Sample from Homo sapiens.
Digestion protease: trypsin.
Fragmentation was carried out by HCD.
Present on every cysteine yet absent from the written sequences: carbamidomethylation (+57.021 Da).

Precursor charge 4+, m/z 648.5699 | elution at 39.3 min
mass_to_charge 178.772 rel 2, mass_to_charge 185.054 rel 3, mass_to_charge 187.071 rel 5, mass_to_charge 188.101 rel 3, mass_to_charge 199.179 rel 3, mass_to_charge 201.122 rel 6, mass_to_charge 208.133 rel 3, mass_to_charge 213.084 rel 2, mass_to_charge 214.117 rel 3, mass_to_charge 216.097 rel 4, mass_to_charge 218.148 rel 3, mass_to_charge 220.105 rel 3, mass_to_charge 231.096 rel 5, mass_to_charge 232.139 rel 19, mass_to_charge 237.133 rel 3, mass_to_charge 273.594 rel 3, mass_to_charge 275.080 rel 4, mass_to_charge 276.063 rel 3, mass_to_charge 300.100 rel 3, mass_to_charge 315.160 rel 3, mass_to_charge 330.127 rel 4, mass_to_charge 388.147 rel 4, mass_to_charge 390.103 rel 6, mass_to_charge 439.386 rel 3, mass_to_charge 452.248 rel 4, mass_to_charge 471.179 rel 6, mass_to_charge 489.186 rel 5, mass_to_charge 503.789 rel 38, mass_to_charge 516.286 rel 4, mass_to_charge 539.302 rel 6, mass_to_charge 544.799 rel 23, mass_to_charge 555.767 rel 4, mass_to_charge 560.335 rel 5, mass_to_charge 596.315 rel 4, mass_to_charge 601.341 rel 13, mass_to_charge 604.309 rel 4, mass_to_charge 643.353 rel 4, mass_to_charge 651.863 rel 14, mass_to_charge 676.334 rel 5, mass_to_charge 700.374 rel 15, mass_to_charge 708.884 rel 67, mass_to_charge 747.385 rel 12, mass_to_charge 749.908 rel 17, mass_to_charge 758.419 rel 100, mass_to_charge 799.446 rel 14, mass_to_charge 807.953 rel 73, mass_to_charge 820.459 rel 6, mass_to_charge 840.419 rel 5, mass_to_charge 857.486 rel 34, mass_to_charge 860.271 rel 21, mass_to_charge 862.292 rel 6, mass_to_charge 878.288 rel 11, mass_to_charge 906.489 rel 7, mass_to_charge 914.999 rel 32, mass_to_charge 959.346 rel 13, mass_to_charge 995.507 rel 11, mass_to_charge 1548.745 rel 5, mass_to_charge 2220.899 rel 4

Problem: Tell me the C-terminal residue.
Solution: R = arginine.

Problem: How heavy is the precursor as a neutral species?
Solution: The calculation (m/z − 1.00728) × 4 returns 2590.250 Da.

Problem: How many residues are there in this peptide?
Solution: 24 residues long.

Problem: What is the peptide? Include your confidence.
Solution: QSSGENCDVVVNTLGKRAPAFEGR
Posterior probability: 0.99

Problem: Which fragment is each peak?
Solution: 232.139 is y2 +GR | 676.334 is y6 | 516.286 is y9²⁺ +KRA | 544.799 is y10²⁺ +G | 601.341 is y11²⁺ +L | 651.863 is y12²⁺ +T | 708.884 is y13²⁺ +N | 758.419 is y14²⁺ +V | 807.953 is y15²⁺ +V | 857.486 is y16²⁺ +V | 914.999 is y17²⁺ +D | 216.097 is b2 +QS | 489.186 is b5 +SGE | 878.288 is b8 +NCD | 643.353 is y12-NH3²⁺ | 700.374 is y13-NH3²⁺ | 749.908 is y14-NH3²⁺ | 799.446 is y15-NH3²⁺ | 906.489 is y17-NH3²⁺ | 471.179 is b5-H2O | 860.271 is b8-H2O | 959.346 is b9-H2O | 188.101 is a2 | 187.071 is internal GE | 214.117 is internal VN | 275.080 is internal NC | 276.063 is internal CD | 388.147 is internal SGEN | 390.103 is internal NCD

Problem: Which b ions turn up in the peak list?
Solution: b2, b5 and b8.

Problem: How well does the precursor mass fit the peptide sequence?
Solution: Theoretical m/z = 648.5712, thus error = -2.0 ppm.